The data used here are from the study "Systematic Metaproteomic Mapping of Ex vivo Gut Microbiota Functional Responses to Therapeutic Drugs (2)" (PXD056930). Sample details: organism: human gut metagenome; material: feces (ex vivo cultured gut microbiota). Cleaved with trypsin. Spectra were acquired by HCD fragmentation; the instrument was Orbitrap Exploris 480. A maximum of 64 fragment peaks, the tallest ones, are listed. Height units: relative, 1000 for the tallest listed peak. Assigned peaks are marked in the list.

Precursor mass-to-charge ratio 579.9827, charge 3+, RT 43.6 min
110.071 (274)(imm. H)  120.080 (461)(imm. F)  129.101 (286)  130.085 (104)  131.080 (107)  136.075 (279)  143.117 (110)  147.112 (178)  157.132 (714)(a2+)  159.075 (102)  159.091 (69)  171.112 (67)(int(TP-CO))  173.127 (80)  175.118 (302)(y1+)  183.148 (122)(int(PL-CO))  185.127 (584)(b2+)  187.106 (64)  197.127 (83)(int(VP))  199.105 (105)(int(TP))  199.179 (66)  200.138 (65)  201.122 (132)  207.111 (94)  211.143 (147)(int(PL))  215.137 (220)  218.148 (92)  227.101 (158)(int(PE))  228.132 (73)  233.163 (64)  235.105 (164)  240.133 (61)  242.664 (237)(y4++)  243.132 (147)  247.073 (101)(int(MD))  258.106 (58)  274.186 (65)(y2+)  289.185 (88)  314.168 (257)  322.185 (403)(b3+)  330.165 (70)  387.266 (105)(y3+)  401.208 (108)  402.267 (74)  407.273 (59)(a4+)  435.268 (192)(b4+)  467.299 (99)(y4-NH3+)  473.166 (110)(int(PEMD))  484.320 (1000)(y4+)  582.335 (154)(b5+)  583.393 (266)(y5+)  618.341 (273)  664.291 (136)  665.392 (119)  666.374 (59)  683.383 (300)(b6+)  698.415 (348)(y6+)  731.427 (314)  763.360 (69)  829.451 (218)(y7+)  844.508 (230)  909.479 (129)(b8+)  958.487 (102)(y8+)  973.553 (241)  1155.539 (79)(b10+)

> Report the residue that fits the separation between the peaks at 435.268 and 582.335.
The separation is 147.067, consistent with phenylalanine (F) at residue mass 147.068.

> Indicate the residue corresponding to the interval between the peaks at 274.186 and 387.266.
Observed difference: 113.080. Matching residue: leucine or isoleucine (L/I). Residue mass: 113.084.

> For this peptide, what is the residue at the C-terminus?
R, that is, arginine.

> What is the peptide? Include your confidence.
LAHIFTPEMDVPLVR
Conf.: 99%
Probable second peptide in the scan: ALEIISELAAK (2+), giving y1+ 147.112, y2+ 218.148, y3+ 289.185, b3+ 314.168, y4+ 402.267, y6+ 618.341, y7+ 731.427, y8+ 844.508, y9+ 973.553